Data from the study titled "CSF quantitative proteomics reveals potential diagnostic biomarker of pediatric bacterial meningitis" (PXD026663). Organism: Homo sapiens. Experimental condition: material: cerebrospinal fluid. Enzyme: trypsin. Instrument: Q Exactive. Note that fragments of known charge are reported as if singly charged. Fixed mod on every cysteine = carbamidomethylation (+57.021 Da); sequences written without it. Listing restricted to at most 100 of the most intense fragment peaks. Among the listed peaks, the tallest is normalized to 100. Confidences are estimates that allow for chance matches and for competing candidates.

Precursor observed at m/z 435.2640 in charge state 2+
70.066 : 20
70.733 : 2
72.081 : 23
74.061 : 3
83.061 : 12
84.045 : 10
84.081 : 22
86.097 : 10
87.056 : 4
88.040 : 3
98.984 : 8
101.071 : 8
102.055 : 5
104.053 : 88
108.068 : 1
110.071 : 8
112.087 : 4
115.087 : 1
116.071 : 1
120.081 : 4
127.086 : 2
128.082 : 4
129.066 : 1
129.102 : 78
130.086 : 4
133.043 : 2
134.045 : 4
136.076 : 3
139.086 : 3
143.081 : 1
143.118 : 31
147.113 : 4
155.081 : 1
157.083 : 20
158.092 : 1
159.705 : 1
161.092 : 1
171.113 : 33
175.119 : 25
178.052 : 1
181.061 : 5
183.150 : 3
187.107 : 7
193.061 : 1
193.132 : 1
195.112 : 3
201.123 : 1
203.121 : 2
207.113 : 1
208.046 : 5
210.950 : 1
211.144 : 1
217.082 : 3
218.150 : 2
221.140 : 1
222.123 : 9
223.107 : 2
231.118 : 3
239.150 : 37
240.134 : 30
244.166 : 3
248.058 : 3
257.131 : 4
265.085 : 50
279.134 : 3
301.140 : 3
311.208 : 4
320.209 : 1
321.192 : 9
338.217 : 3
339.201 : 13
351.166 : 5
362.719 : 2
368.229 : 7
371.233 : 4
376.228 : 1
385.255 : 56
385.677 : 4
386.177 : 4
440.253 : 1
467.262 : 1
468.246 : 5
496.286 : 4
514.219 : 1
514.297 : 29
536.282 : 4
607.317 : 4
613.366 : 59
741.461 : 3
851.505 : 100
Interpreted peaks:
70.066: immonium P
72.081: immonium V
84.045: immonium E-H2O
84.081: immonium K-NH3
86.097: immonium L/I
101.071: a(1)
102.055: immonium E
112.087: immonium R-NH3
158.092: y(1)-NH3
175.119: y(1)
239.150: b(2)-H2O
240.134: b(2)-NH3
338.217: b(3)-H2O
339.201: b(3)-NH3
362.719: y(6)-NH3++
368.229: y(3)-NH3
371.233: y(6)++
385.255: y(3)
467.262: b(4)-H2O
468.246: b(4)-NH3
496.286: y(4)-H2O
514.297: y(4)
613.366: y(5)
741.461: y(6)
Rank 1: QKVEPLR 0.90
Modifications: none; Precursor error: +0.5 ppm; Bond coverage: 5 of 6; Precursor neutral mass: 868.513 Da; Residues the ladder does not order: P5-L6